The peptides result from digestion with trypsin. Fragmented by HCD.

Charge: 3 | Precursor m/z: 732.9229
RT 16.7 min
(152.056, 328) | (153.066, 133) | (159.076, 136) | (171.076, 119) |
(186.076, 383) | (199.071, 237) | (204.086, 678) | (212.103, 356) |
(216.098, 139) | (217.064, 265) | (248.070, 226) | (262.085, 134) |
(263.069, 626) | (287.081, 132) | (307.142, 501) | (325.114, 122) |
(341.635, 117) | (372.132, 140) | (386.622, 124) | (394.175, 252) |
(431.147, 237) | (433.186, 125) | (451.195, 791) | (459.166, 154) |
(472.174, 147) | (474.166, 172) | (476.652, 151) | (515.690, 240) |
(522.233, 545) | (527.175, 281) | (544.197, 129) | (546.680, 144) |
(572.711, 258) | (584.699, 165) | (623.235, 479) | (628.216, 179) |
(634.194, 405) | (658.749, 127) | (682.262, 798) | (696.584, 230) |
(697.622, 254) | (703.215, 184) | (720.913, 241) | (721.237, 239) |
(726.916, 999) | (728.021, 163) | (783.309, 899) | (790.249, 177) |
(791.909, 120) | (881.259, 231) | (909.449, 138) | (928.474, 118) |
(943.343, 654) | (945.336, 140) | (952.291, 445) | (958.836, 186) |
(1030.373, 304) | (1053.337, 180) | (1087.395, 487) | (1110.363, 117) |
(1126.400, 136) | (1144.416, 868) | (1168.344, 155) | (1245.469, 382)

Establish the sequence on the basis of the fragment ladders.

Precursor at m/z 732.9229 and 3+, hence neutral mass 2195.747 Da.

Start at 19.018 (water plus a proton) and follow the y series from the C-terminus:
y2 307.142: +288.124 = perhaps C(+57.02) + K (order unknown)
y3 394.175: +87.033 = S
y4 451.195: +57.020 = G
y5 522.233: +71.038 = A
y6 682.262: +160.029 = C(+57.02)
y7 783.309: +101.047 = T
y8 943.343: +160.034 = C(+57.02)
y9 1030.373: +87.030 = S
y10 1087.395: +57.022 = G
y11 1144.416: +57.021 = G
y12 1245.469: +101.053 = T
How far from the last y ion to MH+? 951.29 = an open gap

Starting from a proton (1.007), the b series reads from the N-terminus:
b2 263.069: +262.062 = perhaps D + M(+15.99), or M + M (order unknown)
b4 474.166: +211.097 = perhaps N + P (order unknown)
b5 634.194: +160.028 = C(+57.02)
b7 881.259: +247.065 = perhaps C(+57.02) + S (order unknown)
b8 952.291: +71.032 = A
b9 1053.337: +101.046 = T
b10 1110.363: +57.026 = G

Partial sequence: [262.062 Da][211.097 Da]C(cam)[247.065 Da]ATGGSC(cam)TC(cam)AGS[288.124 Da].

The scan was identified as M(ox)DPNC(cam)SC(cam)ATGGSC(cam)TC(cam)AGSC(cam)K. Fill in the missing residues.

M(ox)D weighs 262.062, for the gap of 262.062.
PN weighs 211.096, for the gap of 211.097.
SC(cam) weighs 247.063, for the gap of 247.065.
C(cam)K weighs 288.126, for the gap of 288.124.
Calculated mass 2195.747 Da; observed 2195.747 Da.

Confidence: 99%
Identified fragments:
- 159.076: internal TG
- 199.071: b2-CH4SO
- 212.103: internal PN
- 216.098: internal TGG
- 248.070: internal C(cam)S
- 262.085: internal C(cam)T
- 263.069: b2
- 307.142: y2
- 341.635: y6++
- 372.132: internal PNC(cam)
- 394.175: y3
- 433.186: y4-H2O
- 451.195: y4
- 459.166: internal PNC(cam)S
- 472.174: y8++
- 474.166: b4
- 515.690: y9++
- 522.233: y5
- 544.197: y10++
- 572.711: y11++
- 623.235: y12++
- 634.194: b5
- 658.749: y13++
- 682.262: y6
- 703.215: b6-H2O
- 726.916: p-H2O+++
- 783.309: y7
- 881.259: b7
- 943.343: y8
- 952.291: b8
- 958.836: y18-H2O++
- 1030.373: y9
- 1053.337: b9
- 1087.395: y10
- 1110.363: b10
- 1126.400: y11-H2O
- 1144.416: y11
- 1245.469: y12